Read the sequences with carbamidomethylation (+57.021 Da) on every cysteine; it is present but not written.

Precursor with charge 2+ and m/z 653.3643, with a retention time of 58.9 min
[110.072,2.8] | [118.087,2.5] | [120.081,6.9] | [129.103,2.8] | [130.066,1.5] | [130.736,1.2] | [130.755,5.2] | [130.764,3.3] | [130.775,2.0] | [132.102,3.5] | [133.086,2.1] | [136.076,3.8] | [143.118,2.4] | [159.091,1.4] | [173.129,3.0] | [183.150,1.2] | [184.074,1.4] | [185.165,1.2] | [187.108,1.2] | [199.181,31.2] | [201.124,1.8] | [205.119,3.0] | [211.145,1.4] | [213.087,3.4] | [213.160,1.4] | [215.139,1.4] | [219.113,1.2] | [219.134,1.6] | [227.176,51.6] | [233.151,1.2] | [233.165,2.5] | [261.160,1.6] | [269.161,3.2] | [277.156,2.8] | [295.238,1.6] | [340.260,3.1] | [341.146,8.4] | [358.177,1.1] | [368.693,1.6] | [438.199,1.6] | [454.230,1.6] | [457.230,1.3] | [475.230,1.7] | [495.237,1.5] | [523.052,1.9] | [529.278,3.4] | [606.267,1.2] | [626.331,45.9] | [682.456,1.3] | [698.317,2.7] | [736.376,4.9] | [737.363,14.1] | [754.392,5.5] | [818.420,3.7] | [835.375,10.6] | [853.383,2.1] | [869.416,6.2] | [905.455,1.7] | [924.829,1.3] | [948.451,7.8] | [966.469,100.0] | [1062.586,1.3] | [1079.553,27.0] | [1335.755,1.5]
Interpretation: LLLPDQPPYHL
Chance of being right: 99%
PTMs: none; Theoretical neutral mass: 1304.7129 Da; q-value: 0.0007; Taxon: Homo sapiens; Measured neutral mass: 1304.714 Da; Order not fixed by the main ion series: P8-Y9
Peaks accounted for: 132.102 [y1] | 269.161 [y2] | 529.278 [y4] | 626.331 [y5] | 754.392 [y6] | 869.416 [y7] | 966.469 [y8] | 1079.553 [y9] | 227.176 [b2] | 340.260 [b3] | 737.363 [y6-NH3] | 948.451 [y8-H2O] | 475.230 [y8-NH3^2] | 199.181 [a2] | 183.150 [LP-CO internal] | 211.145 [LP internal] | 213.087 [PD internal] | 341.146 [PDQ internal] | 358.177 [PPY internal] | 438.199 [PDQP internal] | 454.230 [LPDQ internal] | 495.237 [PPYH internal] | 698.317 [PDQPPY internal] | 110.072 [H immonium] | 136.076 [Y immonium]

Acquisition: Organism(s): Homo sapiens. Experimental condition: strain: hiPSC22; material: cells; treatment: interferon gamma; dose: 40 ng/mL; time: 72 hours; extract: MHC class I immunoprecipitation (W6/32). Measurement was carried out with no protease digestion. The instrument in this experiment was Q Exactive HF.